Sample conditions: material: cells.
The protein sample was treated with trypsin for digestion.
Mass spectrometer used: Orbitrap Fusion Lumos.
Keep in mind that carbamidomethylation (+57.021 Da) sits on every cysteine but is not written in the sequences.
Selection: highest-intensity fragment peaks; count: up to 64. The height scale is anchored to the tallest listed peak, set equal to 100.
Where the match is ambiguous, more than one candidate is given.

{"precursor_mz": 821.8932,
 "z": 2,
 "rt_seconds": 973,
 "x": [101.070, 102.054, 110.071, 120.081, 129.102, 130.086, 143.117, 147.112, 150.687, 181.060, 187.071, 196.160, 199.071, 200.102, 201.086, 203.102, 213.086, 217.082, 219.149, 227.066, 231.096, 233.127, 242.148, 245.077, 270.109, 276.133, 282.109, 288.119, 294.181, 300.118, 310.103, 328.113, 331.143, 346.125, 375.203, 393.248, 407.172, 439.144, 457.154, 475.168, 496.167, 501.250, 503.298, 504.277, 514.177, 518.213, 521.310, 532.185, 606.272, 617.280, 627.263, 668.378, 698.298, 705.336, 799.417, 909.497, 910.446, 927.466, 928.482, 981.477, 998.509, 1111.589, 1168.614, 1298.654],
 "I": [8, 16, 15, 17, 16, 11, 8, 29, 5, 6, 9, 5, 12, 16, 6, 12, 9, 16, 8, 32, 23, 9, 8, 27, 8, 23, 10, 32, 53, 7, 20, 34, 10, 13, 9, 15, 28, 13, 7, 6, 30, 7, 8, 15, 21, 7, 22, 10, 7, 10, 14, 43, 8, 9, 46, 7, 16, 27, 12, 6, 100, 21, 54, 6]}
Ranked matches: {"EDTEGLAQMFQVFK": "99%"}
Modifications: none
Molecular formula: C73H111N17O24S
Calculated mass: 1641.7709 Da
Precursor mass error: +0.6 ppm
Explained intensity: 81%
Bonds covered: 12 of 13
Precursor neutral mass: 1641.772 Da
Order not shown by the fragments: E1-D2
Labelled peaks:
998.509: y(8)+
1168.614: y(10)+
294.181: y(2)+
799.417: y(6)+
668.378: y(5)+
328.113: b(3)-H2O+
288.119: int(TEG)
227.066: b(2)-H2O+
147.112: y(1)+
407.172: int(QMF)
927.466: y(7)+
245.077: b(2)+
231.096: int(TE)
276.133: int(FQ)
521.310: y(4)+
1111.589: y(9)+
514.177: b(5)-H2O+
120.081: immonium F
102.054: a(1)+
910.446: y(7)-NH3+
129.102: y(1)-H2O+
217.082: a(2)+
200.102: int(AQ)
504.277: y(4)-NH3+
393.248: y(3)+
627.263: b(6)-H2O+
346.125: b(3)+
203.102: int(TE-CO)
130.086: y(1)-NH3+
331.143: int(AQM)
532.185: b(5)+
375.203: int(FQV)
213.086: int(TE-H2O)
187.071: int(EG)
242.148: int(GLA)
270.109: int(TEG-H2O)
503.298: y(4)-H2O+
698.298: b(7)-H2O+
101.070: immonium Q
457.154: b(4)-H2O+
981.477: y(8)-NH3+
475.168: b(4)+